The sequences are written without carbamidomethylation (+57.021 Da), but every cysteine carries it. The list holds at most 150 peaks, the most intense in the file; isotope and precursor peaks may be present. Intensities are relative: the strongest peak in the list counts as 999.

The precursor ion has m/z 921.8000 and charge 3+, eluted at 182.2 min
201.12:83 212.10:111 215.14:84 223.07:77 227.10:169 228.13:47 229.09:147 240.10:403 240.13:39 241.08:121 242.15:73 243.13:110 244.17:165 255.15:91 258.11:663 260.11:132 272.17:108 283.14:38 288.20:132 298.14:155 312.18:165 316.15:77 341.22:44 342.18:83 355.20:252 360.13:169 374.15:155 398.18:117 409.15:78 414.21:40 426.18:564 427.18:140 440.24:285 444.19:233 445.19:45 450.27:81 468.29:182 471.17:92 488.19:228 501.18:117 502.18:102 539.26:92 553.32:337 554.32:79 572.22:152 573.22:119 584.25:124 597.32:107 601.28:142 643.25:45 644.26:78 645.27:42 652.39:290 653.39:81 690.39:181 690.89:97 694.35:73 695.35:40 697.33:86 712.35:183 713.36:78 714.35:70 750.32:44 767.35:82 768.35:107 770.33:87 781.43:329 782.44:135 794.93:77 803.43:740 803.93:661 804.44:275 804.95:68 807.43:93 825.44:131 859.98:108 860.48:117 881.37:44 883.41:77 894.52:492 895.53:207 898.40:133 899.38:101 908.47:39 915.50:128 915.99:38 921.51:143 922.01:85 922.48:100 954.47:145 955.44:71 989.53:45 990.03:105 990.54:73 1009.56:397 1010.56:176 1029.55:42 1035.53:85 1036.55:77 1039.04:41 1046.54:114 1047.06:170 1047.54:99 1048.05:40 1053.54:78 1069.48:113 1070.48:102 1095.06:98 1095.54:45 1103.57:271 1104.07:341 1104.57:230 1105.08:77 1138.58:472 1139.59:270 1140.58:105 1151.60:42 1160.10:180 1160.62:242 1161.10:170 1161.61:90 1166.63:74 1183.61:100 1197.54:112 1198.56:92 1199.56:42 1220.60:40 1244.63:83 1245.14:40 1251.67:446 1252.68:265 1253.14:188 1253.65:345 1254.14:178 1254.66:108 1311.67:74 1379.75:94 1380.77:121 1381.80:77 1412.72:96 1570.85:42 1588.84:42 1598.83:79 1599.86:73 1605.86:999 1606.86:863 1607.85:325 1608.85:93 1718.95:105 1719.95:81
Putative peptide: EQWLNNMQIPEKLEDLEVIQHR selected as M+1, high
Elemental formula: C121H192N34O38S; Source protein: Spectrin beta chain, non-erythrocytic 1 (SPTBN1, Q01082); Residues: 869-890; Organism: Homo sapiens
Fragment annotation: y2 = 312.18; y3 = 440.24; y4 = 553.32; y5 = 652.39; y6 = 781.43; y7 = 894.52; y8 = 1009.56; y9 = 1138.58; y10 = 1251.67; y11 = 1379.75; y11 2+ = 690.39; y13 = 1605.86; y13 2+ = 803.43; y14 = 1718.95; y14 2+ = 859.98; y16 2+ = 989.53; y17 2+ = 1046.54; y18 2+ = 1103.57; y19 2+ = 1160.10; y20 2+ = 1253.14; b2 = 258.11; b3 = 444.19; y13-NH3 = 1588.84; y13-NH3 2+ = 794.93; y15-NH3 2+ = 915.50; y18-NH3 2+ = 1095.06; y19-NH3 2+ = 1151.60; y20-NH3 2+ = 1244.63; b2-H2O = 240.10; b2-NH3 = 241.08; b3-H2O = 426.18; b4-H2O = 539.26; b6-H2O = 767.35; b7-H2O = 898.40; b7-NH3 = 899.38; internal LE-CO = 215.14; internal PE = 227.10; internal LN = 228.13; internal NN = 229.09; internal QI = 242.15; internal LE = 243.13; internal MQ = 260.11; internal VIQ = 341.22; internal LNN = 342.18; internal PEK = 355.20; internal NNM = 360.13; internal NMQ = 374.15; internal WLN = 414.21; internal NNMQ = 488.19; internal PEKLE = 597.32; internal PEKLED = 712.35; b3-H2O 13C = 427.18; b3 13C = 445.19; y4 13C = 554.32; y5 13C = 653.39; y11 2+ 13C = 690.89; internal PEKLED 13C = 713.36; b6-H2O 13C = 768.35; y6 13C = 782.44; y13 2+ 13C = 803.93; y13 2+ 13C2 = 804.44; y14 2+ 13C = 860.48; y7 13C = 895.53; y15-NH3 2+ 13C = 915.99; y16 2+ 13C = 990.03; y16 2+ 13C2 = 990.54; y8 13C = 1010.56; y18 2+ 13C = 1104.07; y18 2+ 13C2 = 1104.57; y18 2+ 13C3 = 1105.08; y9 13C = 1139.59; y20-NH3 2+ 13C = 1245.14; y10 13C = 1252.68; y20 2+ 13C = 1253.65; y13 13C = 1606.86; y14 13C = 1719.95

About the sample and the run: Organism: Homo sapiens. Sample conditions: material: colon mucosa biopsy (sigmoid); clinical group: ulcerative colitis (non-inflamed tissue); method: nanoLC C18, Q Exactive Plus, positive DDA, label-free. Digest: trypsin. Ion dissociation was performed by HCD.